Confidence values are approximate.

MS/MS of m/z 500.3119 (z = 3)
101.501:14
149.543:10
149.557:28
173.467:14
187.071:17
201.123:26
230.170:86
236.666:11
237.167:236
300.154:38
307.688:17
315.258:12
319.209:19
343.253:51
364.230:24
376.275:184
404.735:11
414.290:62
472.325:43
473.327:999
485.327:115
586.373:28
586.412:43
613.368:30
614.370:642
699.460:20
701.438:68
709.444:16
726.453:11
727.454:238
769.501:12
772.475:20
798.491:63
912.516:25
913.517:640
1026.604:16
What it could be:
* [TMT6plex]-LAAELADLPK[TMT6plex] [99%]
Mods: a TMT 6/10/11-plex tag on the N-terminus and a TMT 6/10/11-plex tag on K10; Chemical formula: C63[13C]8H121N13[15N]2O19; Backbone bonds with an ion: 9 of 9; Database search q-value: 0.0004; Source protein: Serine-type endopeptidase-like protein (CTHT_0039850, G0S8P3); Neutral mass: 1497.914 Da
Fragment assignments: y2 = 473.33; b4 = 614.37; b7 = 913.52; b5 = 727.45; y2++ = 237.17; y1 = 376.28; b3 = 485.33; tag ion = 230.17; y4 = 701.44; b6 = 798.49; b2 = 414.29; b1 = 343.25; y3 = 586.41; internal LAD = 300.15; a4 = 586.37; y5 = 772.48; a5 = 699.46; internal AD = 187.07; b5-H2O = 709.44; b8 = 1026.60; a1 = 315.26

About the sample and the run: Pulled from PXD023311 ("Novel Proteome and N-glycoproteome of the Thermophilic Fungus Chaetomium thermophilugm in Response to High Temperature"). The sample material stems from Thermochaetoides thermophila. Sample conditions: strain: CGMCC 3.17990; material: mycelium; medium: CCM medium; time: 3 days growth; temperature: 30, 50 and 55 °C mixed in one TMT set; fraction: 2. Proteolysis: trypsin. Instrument: Q Exactive Plus, HCD.